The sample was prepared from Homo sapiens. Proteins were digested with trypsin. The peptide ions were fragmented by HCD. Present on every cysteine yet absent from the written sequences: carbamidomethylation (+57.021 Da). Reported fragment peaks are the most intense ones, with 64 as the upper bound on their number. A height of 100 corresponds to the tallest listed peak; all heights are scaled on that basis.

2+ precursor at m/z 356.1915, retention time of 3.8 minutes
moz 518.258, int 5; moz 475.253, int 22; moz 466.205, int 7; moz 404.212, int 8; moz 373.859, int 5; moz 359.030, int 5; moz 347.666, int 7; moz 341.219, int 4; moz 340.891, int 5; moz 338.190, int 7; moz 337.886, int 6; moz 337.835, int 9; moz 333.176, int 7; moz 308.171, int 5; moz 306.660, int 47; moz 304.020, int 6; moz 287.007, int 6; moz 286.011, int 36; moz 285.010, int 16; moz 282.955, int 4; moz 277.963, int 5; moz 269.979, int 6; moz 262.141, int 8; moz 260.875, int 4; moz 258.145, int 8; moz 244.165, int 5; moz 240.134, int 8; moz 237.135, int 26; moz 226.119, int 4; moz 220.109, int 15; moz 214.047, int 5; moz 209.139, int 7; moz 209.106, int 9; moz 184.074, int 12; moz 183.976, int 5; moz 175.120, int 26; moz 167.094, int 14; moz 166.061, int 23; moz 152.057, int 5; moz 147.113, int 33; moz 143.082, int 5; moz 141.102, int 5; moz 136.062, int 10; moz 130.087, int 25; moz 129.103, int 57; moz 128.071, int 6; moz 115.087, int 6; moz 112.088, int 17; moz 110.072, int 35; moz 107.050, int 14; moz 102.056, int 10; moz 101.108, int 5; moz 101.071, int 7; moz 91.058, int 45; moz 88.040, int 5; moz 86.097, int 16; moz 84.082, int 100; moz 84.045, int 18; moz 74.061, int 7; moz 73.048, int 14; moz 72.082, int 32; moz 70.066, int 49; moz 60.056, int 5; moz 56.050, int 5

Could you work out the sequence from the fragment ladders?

In neutral form, the 2+ precursor at m/z 356.1915 has a mass of 710.368 Da.

y series, read from the C-terminus, beginning at water plus a proton (19.018):
y1 147.113: +128.095 = K
y2 262.141: +115.028 = D
y3 333.176: +71.035 = A
y4 404.212: +71.036 = A
y5 475.253: +71.041 = A
What remains between the final y ion and the whole peptide (MH+)? 236.12 = a gap consistent with H + V

The b ions, taken from the N-terminus, build up from a proton (1.007):
b2 237.135: +236.128 = a gap consistent with H + V
b3 308.171: +71.036 = A

These steps get as far as [236.128 Da]AAADK, leaving the gaps open.

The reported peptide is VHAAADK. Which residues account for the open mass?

VH weighs 236.127, for the gap of 236.128.
Its calculated mass is 710.371 Da, and the precursor gives 710.368.

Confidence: 0.99
Assigned peaks: 72.082 [imm(V)], 84.082 [imm(K-17)], 88.040 [imm(D)], 101.108 [imm(K)], 110.072 [imm(H)], 129.103 [y1-18], 130.087 [y1-17], 147.113 [y1], 209.139 [a2], 237.135 [b2], 262.141 [y2], 306.660 [y6^2], 308.171 [b3], 333.176 [y3], 404.212 [y4], 475.253 [y5]